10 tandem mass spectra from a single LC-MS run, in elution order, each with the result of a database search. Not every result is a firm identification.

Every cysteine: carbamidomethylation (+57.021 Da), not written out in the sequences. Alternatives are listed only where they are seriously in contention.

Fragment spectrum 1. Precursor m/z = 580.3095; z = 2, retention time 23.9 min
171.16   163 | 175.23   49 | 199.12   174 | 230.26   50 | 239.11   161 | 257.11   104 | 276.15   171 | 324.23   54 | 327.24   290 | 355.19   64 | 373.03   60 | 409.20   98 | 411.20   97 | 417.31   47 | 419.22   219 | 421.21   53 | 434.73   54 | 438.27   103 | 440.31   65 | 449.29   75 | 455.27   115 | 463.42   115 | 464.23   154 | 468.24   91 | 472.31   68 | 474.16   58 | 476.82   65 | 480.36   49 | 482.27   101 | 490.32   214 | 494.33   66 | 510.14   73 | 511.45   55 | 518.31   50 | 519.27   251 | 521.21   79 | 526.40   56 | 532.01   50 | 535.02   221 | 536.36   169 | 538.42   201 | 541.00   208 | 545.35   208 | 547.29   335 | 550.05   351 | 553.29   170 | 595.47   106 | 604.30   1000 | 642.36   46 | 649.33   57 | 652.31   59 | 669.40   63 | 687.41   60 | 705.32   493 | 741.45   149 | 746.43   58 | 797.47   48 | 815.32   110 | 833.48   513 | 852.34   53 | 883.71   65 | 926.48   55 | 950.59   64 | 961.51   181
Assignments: a2 at 171.16 | y1 at 175.23 | b2 at 199.12 | y2 at 276.15 | b3 at 327.24 | y8 2+ at 417.31 | y3 at 419.22 | b4-NH3 at 438.27 | b4 at 455.27 | y4 at 490.32 | y5 at 547.29 | y6 at 604.30 | a7 at 642.36 | b7-H2O at 652.31 | y7-H2O at 687.41 | y7 at 705.32 | b8 at 741.45 | y8 at 833.48 | y9 at 961.51
Top hit: VVQQTGGAE(me)TR (probable)
Calculated monoisotopic mass: 1158.5993 Da | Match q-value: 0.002

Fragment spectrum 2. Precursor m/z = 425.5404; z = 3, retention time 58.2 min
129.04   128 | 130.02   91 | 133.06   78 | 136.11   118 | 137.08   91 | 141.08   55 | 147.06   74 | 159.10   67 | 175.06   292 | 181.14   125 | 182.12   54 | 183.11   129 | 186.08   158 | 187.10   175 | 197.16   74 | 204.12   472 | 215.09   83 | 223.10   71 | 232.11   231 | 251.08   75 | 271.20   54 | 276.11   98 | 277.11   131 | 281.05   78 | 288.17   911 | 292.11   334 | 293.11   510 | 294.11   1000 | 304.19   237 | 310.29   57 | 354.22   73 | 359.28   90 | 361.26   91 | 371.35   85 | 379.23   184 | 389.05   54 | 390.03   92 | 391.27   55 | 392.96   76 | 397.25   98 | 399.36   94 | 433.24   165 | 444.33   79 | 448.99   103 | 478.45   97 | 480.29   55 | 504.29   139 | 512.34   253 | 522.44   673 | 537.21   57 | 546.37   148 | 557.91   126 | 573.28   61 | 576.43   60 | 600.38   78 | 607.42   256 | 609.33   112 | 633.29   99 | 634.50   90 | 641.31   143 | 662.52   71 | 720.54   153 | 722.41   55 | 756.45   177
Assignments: a1 at 133.06 | y1 at 175.06 | a2 at 204.12 | b2 at 232.11 | y2-NH3 at 271.20 | y7 3+ at 276.11 | y2 at 288.17 | b5 2+ at 294.11 | b3 at 379.23 | y8 2+ at 448.99 | y9 2+ at 522.44 | y10 2+ at 557.91
Top hit: CAFAHGAE(me)ELR (unlikely) or CAFAHGAEE(me)LR (unlikely)
The fragments leave the site open.

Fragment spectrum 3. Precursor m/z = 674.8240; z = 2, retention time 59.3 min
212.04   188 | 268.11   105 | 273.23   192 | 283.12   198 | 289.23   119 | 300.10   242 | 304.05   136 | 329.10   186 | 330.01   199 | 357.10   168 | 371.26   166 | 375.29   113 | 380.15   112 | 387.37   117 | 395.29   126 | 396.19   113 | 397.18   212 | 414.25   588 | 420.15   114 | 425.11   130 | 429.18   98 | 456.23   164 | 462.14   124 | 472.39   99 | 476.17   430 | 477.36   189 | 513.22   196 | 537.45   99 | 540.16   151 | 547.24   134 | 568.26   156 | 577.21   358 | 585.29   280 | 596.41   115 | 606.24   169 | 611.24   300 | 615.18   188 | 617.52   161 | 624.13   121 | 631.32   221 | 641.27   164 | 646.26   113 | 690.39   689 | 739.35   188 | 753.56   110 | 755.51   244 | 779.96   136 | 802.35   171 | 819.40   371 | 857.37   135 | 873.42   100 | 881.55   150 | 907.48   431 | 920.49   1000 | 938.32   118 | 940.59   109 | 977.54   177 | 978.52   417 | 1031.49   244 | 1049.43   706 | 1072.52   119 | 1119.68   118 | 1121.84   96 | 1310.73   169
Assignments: b2-NH3 at 212.04 | b3-NH3 at 283.12 | b3 at 300.10 | y2 at 304.05 | y3 at 375.29 | b4 at 429.18 | y4 at 476.17 | y4 iso1 at 477.36 | b5-NH3 at 513.22 | y5 at 577.21 | b6-H2O at 641.27 | y6 at 690.39 | y7-NH3 at 802.35 | y7 at 819.40 | b8 at 873.42 | y8 at 920.49 | y9-H2O at 1031.49 | y9 at 1049.43
Top hit: NNAETQ(deam)LTTAER (confident)
Calculated monoisotopic mass: 1347.6266 Da | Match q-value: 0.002

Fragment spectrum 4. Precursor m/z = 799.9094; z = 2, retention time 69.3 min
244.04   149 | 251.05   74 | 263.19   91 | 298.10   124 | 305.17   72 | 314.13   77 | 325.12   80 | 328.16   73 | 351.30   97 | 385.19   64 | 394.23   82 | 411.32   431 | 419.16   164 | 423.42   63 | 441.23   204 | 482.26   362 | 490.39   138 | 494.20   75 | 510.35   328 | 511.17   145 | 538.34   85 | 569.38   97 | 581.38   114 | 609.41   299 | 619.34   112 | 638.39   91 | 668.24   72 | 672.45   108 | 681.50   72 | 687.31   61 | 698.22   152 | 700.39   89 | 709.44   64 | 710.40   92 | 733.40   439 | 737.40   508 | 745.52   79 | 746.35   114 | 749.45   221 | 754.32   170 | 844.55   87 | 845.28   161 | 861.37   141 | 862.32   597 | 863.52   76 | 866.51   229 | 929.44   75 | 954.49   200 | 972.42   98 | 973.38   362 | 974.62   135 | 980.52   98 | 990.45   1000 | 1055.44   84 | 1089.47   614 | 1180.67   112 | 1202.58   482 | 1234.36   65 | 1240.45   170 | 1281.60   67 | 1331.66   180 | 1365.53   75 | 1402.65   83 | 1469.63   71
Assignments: b3-NH3 at 251.05 | y3 at 305.17 | y4 at 419.16 | a5 at 482.26 | y5 at 490.39 | b5 at 510.35 | b5 iso1 at 511.17 | a6 at 581.38 | b6 at 609.41 | y6 at 619.34 | a7 at 709.44 | y7 at 733.40 | b7 at 737.40 | y8-NH3 at 845.28 | y8 at 862.32 | y8 iso1 at 863.52 | b8 at 866.51 | y9-H2O at 972.42 | b9 at 980.52 | y9 at 990.45 | y10 at 1089.47 | b11 at 1180.67 | y11 at 1202.58 | y12 at 1331.66 | y13 at 1402.65
Top hit: VPAELVQQ(deam)NEANASK (confident)
Calculated monoisotopic mass: 1597.7948 Da | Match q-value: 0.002

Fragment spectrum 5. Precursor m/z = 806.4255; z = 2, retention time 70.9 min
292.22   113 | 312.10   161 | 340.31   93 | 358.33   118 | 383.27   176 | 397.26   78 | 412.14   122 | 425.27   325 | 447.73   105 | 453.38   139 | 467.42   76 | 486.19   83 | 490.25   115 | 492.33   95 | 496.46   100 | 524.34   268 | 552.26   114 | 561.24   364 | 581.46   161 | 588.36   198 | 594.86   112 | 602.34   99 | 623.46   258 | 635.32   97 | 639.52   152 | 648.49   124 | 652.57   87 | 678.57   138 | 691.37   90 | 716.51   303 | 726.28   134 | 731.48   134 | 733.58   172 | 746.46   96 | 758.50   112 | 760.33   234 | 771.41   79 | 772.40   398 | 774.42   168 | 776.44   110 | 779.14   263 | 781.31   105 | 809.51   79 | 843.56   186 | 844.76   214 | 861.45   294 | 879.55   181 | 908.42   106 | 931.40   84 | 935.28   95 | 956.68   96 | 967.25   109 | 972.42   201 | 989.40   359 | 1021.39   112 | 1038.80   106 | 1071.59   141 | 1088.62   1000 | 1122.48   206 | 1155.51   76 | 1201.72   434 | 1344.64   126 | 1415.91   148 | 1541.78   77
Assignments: a4 at 383.27 | y5 at 490.25 | a5 at 496.46 | b5 at 524.34 | y6-NH3 at 602.34 | b6 at 623.46 | b7-H2O or y7 at 733.58 | y8 at 861.45 | b8 at 879.55 | y9 at 989.40 | y10-NH3 at 1071.59 | y10 at 1088.62 | y11 at 1201.72 | y12 at 1344.64 | y13 at 1415.91
Top hit: VPAE(me)LVQQNEANASK (probable)
Calculated monoisotopic mass: 1610.8264 Da | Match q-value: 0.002

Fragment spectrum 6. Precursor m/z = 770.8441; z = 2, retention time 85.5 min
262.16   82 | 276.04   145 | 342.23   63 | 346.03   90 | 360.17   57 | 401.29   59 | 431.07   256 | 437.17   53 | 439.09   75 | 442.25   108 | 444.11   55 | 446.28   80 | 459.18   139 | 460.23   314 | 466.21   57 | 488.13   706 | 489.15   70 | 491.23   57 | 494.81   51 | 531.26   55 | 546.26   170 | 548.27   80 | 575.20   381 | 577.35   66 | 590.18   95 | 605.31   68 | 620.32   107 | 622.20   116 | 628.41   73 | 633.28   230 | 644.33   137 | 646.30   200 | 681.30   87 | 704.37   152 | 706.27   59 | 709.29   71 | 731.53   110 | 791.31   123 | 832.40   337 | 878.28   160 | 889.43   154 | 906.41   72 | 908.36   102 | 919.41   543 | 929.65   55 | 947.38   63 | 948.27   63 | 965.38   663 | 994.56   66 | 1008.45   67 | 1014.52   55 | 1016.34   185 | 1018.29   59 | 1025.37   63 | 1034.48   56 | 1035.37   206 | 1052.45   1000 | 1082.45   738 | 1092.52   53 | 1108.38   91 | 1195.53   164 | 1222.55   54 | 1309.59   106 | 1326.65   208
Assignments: y2 at 262.16 | b3 at 346.03 | b4 at 459.18 | y9 2+ at 460.23 | y4 at 488.13 | y4 iso1 at 489.15 | y5 at 575.20 | b5 at 622.20 | y6-H2O at 628.41 | y6 at 646.30 | a6 at 681.30 | b6 at 709.29 | y8 at 832.40 | y9 at 919.41 | a10 at 1025.37 | b10-H2O at 1035.37 | y10 at 1082.45 | y11 at 1195.53 | y12-NH3 at 1309.59 | y12 at 1326.65
Top hit: AE(me)MLYSGEASPEDK (probable)
Calculated monoisotopic mass: 1539.6763 Da | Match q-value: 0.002

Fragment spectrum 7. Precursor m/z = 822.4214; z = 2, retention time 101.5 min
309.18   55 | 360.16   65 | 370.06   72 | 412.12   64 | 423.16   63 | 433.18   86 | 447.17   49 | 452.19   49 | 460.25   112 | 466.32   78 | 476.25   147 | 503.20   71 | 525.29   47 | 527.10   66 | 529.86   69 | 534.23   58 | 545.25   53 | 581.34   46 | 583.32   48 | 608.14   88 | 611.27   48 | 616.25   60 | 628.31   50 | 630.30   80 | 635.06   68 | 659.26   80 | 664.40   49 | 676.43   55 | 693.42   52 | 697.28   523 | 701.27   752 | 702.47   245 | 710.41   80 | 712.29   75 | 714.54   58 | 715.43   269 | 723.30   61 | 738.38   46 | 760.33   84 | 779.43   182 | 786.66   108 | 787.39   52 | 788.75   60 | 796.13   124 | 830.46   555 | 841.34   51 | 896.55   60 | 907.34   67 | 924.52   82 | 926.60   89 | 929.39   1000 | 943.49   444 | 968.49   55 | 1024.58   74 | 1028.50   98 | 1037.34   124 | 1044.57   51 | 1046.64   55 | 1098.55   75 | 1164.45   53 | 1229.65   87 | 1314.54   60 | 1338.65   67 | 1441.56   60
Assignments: y3 at 360.16 | y4 at 503.20 | b6 at 616.25 | b7-H2O at 697.28 | y6 at 701.27 | y6 iso1 at 702.47 | b7 at 715.43 | y7 at 830.46 | b9-NH3 at 926.60 | y8 at 929.39 | b9 at 943.49 | y9 at 1028.50 | y11 at 1229.65 | b13-NH3 at 1338.65
Top hit: SVLDSNVVEPTE(me)ANR (probable)
Calculated monoisotopic mass: 1642.8162 Da | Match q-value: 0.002

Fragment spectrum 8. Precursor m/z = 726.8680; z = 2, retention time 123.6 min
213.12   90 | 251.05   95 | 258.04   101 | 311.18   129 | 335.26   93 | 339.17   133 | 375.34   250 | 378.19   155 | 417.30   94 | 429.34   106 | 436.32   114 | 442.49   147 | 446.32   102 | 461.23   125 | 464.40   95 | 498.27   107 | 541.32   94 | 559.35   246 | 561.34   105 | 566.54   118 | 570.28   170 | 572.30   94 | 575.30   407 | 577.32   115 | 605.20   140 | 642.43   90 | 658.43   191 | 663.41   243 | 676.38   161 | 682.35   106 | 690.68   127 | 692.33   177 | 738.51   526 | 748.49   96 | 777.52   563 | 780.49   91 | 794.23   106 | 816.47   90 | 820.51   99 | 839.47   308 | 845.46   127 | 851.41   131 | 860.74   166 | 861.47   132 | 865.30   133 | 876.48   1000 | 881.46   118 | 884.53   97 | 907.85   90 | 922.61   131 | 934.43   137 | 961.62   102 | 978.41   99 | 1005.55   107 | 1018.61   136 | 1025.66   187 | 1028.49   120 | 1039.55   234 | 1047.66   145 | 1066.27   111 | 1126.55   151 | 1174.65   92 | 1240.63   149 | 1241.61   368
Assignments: -
Top hit: not identified

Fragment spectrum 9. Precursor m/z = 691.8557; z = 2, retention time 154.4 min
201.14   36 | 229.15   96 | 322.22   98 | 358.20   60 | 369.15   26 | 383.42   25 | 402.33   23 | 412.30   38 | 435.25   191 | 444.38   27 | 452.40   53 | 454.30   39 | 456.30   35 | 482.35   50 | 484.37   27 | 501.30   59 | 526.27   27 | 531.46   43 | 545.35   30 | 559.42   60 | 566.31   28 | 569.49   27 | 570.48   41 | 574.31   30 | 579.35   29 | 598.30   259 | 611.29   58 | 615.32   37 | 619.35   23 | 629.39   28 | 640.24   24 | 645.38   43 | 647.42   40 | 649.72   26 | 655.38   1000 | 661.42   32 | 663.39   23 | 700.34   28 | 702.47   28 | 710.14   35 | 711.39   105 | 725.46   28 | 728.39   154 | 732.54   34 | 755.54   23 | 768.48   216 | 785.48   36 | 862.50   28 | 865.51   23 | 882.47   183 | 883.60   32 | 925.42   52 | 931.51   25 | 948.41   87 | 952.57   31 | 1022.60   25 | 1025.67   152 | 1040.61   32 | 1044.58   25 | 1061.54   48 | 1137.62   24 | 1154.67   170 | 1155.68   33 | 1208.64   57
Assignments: a2 at 201.14 | b2 at 229.15 | y2 at 322.22 | b3 at 358.20 | y3 at 435.25 | b4 at 501.30 | y4 or b5-NH3 at 598.30 | b5 at 615.32 | y5 at 655.38 | a6 at 700.34 | b6-NH3 at 711.39 | b6 at 728.39 | y6 at 768.48 | b7 at 785.48 | y7-NH3 at 865.51 | y7 at 882.47 | y7 iso1 at 883.60 | b8-NH3 at 931.51 | b8 at 948.41 | y8 at 1025.67 | b9-NH3 at 1044.58 | b9 at 1061.54 | y9-NH3 at 1137.62 | y9 at 1154.67 | y9 iso1 at 1155.68 | b10 at 1208.64
Top hit: VEEE(me)NIGYLFR (probable)
Calculated monoisotopic mass: 1381.6878 Da | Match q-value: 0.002

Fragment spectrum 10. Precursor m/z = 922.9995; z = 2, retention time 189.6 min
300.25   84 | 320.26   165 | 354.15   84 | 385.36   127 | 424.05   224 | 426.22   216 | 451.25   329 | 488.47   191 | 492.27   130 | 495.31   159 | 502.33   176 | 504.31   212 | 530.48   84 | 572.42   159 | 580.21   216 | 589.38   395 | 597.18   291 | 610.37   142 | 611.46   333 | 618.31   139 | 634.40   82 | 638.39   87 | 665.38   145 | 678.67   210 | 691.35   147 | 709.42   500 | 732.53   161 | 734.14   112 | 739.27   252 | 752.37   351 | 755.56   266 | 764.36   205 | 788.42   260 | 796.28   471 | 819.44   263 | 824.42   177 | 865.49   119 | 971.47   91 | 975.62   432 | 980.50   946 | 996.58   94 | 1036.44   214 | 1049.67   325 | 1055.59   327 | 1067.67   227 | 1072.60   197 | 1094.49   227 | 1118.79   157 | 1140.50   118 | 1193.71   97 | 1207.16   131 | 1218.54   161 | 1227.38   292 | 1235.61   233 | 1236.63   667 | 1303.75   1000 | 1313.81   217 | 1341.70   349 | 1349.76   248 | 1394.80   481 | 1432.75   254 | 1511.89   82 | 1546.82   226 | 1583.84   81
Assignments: -
Top hit: unassigned

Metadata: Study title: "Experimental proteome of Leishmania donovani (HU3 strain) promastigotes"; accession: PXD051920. Source species: Leishmania donovani. The sample: strain: HU3; material: promastigote cells; time: mid-logarithmic growth phase; medium: RPMI with 10% fetal bovine serum and hemin. Digestion was done with trypsin. MS used: LTQ Orbitrap Velos. Fragment tolerance: 0.5 m/z.